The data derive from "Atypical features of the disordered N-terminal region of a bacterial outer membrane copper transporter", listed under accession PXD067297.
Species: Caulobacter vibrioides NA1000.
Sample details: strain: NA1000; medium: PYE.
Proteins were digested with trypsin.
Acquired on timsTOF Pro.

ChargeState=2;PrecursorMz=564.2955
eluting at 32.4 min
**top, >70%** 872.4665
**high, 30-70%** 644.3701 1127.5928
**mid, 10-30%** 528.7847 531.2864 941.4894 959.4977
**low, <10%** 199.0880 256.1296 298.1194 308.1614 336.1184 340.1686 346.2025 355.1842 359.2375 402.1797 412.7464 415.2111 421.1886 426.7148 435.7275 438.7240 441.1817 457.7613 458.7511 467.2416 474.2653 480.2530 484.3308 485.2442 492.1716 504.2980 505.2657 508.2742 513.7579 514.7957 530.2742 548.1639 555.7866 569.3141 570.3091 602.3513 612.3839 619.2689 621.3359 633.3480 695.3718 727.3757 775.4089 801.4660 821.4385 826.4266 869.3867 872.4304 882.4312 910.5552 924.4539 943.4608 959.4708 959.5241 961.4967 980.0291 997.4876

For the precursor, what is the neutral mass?
Result 1126.576 Da; calc: (m/z − 1.00728) × 2.

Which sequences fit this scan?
{"APSPMIGDLAR": "99%"}

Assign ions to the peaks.
y3 359.2375, y4 474.2653, y5 531.2864, y6 644.3701, y7 775.4089, y8 872.4665, y9 959.4977, y9 2+ 480.2530, y10 2+ 528.7847, b3 256.1296, b9 882.4312, y9-H2O 941.4894, precursor-NH3 2+ 555.7866

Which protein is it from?
Conserved hypothetical membrane protein (CCNA_01724, A0A0H3C8N5), residues 122 to 132.

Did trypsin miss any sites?
No, none.

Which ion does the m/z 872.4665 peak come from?
Identity of m/z 872.4665: y8 - the last 8 residues (PMIGDLAR), charge 1+.